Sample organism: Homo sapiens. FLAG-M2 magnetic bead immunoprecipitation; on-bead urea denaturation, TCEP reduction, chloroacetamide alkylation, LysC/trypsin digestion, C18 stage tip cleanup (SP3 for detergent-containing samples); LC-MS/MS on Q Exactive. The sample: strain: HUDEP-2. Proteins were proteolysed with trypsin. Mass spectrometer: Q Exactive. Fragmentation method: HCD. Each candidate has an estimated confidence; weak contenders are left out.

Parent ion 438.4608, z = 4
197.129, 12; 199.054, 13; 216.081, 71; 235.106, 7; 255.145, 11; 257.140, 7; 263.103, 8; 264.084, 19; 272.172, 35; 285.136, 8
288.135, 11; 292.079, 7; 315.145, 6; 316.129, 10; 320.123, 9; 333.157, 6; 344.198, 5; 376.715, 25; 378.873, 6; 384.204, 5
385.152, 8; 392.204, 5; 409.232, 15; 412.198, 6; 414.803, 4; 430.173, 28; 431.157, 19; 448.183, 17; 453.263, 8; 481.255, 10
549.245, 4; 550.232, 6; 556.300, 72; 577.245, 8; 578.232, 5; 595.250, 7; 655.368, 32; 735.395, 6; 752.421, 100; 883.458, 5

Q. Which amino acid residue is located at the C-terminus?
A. R, arginine.

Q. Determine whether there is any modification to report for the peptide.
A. Yes. What should be reported: carbamidomethylation on C7.

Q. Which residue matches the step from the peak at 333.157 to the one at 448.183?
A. The peaks are 115.026 apart, matching aspartate (D) with residue mass 115.027.

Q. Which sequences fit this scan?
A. QGFDFLC(cam)MPVFHPR
Conf.: very high, 99%

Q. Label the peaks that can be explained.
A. 272.17 [y2], 409.23 [y3], 556.30 [y4], 655.37 [y5], 752.42 [y6], 376.72 [y6^2+], 883.46 [y7], 333.16 [b3], 448.18 [b4], 595.25 [b5], 255.15 [y2-NH3], 392.20 [y3-NH3], 735.40 [y6-NH3], 315.15 [b3-H2O], 316.13 [b3-NH3], 430.17 [b4-H2O], 431.16 [b4-NH3], 577.25 [b5-H2O], 197.13 [internal-PV], 235.11 [internal-FD-CO], 257.14 [internal-FH-CO], 263.10 [internal-FD], 264.08 [internal-C(cam)M-CO], 285.14 [internal-FH], 292.08 [internal-C(cam)M], 320.12 [internal-GFD], 344.20 [internal-PVF], 384.20 [internal-VFH], 481.26 [internal-PVFH]